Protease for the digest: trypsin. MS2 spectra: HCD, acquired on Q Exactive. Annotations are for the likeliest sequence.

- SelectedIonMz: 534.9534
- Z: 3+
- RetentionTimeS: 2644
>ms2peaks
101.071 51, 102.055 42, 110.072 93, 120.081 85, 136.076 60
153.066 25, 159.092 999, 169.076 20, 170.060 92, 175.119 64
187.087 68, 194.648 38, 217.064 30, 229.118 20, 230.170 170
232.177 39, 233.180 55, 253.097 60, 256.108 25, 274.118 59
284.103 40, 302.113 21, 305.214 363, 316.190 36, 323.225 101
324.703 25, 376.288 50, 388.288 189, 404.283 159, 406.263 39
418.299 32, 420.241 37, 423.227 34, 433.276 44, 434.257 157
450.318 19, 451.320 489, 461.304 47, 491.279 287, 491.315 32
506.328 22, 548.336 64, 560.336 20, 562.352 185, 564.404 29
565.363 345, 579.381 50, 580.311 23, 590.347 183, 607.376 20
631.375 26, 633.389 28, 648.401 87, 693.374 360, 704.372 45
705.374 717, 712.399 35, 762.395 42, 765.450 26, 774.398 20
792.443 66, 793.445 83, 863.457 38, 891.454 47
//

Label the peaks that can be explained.
451.320 is y1, 565.363 is y2, 712.399 is y3, 434.257 is b1, 491.279 is b2, 590.347 is b3, 705.374 is b4, 891.454 is b5, 548.336 is y2-NH3, 648.401 is y3-CH4SO, 406.263 is a1, 562.352 is a3, 863.457 is a5, 274.118 is int(DW-CO), 302.113 is int(DW), 102.055 is imm. E, 159.092 is imm. W, 305.214 is cleaved tag

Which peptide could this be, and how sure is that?
[TMTpro]-EGVDWM[Oxidation]NK[TMTpro] (0.99)

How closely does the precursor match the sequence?
Since the calculated m/z is 534.9529, the error works out to +0.9 ppm.